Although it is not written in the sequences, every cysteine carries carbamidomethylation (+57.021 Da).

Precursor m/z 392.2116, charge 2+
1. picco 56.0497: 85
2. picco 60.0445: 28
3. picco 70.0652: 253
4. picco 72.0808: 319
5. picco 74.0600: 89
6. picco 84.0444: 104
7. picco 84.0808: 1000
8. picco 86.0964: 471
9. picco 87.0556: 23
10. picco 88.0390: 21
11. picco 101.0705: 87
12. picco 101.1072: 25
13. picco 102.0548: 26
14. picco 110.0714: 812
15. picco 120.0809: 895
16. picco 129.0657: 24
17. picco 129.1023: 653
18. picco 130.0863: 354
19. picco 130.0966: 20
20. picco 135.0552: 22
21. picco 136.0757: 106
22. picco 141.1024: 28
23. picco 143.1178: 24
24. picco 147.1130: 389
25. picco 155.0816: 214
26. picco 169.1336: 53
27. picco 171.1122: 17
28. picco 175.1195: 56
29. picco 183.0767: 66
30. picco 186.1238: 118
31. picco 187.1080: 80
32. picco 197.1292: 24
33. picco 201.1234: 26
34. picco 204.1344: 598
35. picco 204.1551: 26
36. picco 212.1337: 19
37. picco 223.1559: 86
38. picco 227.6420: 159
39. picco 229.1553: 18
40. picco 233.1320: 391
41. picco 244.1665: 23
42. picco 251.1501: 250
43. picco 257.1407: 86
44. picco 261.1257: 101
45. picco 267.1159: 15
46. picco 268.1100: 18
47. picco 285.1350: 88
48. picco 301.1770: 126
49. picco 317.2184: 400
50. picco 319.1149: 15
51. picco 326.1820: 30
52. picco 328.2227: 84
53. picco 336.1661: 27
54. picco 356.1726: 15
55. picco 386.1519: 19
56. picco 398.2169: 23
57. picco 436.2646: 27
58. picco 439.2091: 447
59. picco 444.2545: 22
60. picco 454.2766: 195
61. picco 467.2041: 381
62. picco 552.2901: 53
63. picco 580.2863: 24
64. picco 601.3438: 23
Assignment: [-17.0265]-QAFHLGK (prob. 99%)
Calculated mass: 782.4075 Da | Precursor error: +1.4 ppm | Neutral mass: 782.409 Da | Stretches of unproven order: Q1-A2
Assignments:
84.0444 → a1+
84.0808 → immonium K-NH3
86.0964 → immonium L/I
101.0705 → immonium Q
101.1072 → immonium K
110.0714 → immonium H
120.0809 → immonium F
129.1023 → y1-H2O+
130.0863 → y1-NH3+
143.1178 → int. LG-CO
147.1130 → y1+
155.0816 → a2+
171.1122 → int. LG
183.0767 → b2+
186.1238 → y2-H2O+
187.1080 → y2-NH3+
204.1344 → y2+
223.1559 → int. HL-CO
227.6420 → y4++
251.1501 → int. HL
257.1407 → int. FH-CO
285.1350 → int. FH
301.1770 → y5++
317.2184 → y3+
356.1726 → int. AFH
398.2169 → int. FHL
436.2646 → y4-H2O+
439.2091 → a4+
454.2766 → y4+
467.2041 → b4+
552.2901 → a5+
580.2863 → b5+
601.3438 → y5+

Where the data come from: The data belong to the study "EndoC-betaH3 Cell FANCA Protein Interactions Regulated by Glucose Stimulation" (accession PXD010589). The sample comes from Homo sapiens. Sample details: strain: EndoC-betaH3; material: cell lysate immunoprecipitate; treatment: glucose 5 mM; extract: co-immunoprecipitation eluate, in-gel digest.